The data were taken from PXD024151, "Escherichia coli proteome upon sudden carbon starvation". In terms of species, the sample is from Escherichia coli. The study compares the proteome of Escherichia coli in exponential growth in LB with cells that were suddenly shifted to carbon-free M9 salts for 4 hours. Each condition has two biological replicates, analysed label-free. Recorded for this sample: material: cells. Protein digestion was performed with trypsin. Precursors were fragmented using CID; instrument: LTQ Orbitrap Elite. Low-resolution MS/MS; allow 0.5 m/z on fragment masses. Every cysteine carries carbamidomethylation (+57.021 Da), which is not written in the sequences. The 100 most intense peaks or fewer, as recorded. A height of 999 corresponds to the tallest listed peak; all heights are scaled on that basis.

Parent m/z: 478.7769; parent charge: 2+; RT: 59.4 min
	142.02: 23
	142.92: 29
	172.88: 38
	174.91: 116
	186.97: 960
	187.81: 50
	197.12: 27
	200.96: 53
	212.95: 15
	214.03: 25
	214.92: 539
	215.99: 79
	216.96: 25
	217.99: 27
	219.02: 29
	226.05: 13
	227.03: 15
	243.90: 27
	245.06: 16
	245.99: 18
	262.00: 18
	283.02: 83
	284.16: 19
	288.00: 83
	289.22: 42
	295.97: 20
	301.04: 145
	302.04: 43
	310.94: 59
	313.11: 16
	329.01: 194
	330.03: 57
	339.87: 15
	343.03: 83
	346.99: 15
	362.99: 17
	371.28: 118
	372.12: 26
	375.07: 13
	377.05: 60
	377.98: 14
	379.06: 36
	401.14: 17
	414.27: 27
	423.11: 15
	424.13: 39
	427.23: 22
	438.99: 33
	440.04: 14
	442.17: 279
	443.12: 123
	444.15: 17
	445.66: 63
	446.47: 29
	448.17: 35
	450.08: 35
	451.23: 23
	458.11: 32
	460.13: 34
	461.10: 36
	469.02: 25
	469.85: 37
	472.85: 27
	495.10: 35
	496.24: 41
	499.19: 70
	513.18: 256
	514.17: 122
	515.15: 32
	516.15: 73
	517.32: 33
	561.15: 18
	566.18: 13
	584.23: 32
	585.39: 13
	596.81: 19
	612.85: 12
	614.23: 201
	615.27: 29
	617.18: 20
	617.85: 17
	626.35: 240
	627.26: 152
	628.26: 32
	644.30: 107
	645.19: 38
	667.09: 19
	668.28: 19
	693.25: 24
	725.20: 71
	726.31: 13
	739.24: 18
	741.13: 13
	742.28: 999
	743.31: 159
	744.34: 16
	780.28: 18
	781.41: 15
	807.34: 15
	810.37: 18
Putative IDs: {"TIQDPLAAK": "99%"}
Mods: none
Molecular formula: C42H73N11O14
Precursor mass error: +5.6 ppm
Share of listed intensity explained: 43%
Backbone bonds with an ion: 4 of 8
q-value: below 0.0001
Source protein: tRNA threonylcarbamoyladenosine dehydratase (tcdA, Q46927)
Position in protein: 172-180
Observed mass: 955.539 Da
Peak assignments: 742.28 y7, 186.97 a2, 214.92 b2, 614.23 y6, 743.31 y7 isotope, 343.03 b3, 499.19 y5, 458.11 b4, 615.27 y6 isotope, 217.99 y2